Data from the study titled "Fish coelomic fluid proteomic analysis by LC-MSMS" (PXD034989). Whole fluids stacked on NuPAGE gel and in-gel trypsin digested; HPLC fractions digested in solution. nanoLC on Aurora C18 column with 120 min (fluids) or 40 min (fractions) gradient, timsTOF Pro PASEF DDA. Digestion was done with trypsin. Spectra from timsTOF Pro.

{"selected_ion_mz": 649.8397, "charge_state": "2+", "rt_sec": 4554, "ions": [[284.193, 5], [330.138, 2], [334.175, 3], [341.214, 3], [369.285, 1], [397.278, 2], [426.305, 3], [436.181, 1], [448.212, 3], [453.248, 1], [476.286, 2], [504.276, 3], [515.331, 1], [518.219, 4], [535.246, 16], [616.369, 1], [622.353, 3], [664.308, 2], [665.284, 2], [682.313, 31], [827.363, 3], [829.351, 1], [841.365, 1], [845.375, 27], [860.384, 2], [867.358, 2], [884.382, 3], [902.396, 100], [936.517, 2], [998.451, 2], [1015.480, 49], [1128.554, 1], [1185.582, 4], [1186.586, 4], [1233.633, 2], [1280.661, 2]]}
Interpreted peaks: y4 = 448.212, y5 = 535.246, y6 = 682.313, y7 = 845.375, y8 = 902.396, y9 = 1015.480, y10 = 1128.554, y11 = 1185.582, b3 = 284.193, b4 = 397.278, y3-NH3 = 330.138, y5-NH3 = 518.219, y6-H2O = 664.308, y6-NH3 = 665.284, y7-H2O = 827.363, y8-H2O = 884.382, y9-NH3 = 998.451, a4 = 369.285, LGY internal = 334.175, GILG internal = 341.214, y11 iso1 = 1186.586
Top candidate: LGILGYFSTGDR [0.99]
Precursor mass error: -1.4 ppm | Explained intensity: 91% | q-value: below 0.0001 | Residues whose order the peaks leave open: T9-R12